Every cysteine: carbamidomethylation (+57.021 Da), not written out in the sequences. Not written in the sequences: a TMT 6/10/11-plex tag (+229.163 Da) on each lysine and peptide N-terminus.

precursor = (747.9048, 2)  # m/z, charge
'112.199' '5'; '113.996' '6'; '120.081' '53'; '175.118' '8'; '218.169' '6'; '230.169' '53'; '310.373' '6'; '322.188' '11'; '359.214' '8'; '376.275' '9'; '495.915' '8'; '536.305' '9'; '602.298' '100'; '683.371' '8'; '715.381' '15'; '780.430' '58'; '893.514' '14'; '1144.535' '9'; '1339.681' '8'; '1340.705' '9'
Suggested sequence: EQDLMCIK, 0.95
Modifications: only the fixed ones | Theoretical neutral mass: 1493.7988 Da | Matched intensity: 64% | Bond coverage: 4 of 7 | Neutral mass: 1493.795 Da | Stretches of unproven order: Q2-D3, M5-I7
What each peak is:
376.275 → y1
780.430 → y4
893.514 → y5
359.214 → b1
602.298 → b3
715.381 → b4
230.169 → tag ion

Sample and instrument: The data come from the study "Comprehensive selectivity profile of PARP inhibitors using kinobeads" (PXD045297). Organism of origin: Homo sapiens. Sample details: material: lysate mix of HEK293, K-562, HepG2 cells and placenta; method: kinobeads pull-down, TMT labelled. The peptides come from proteins digested with trypsin.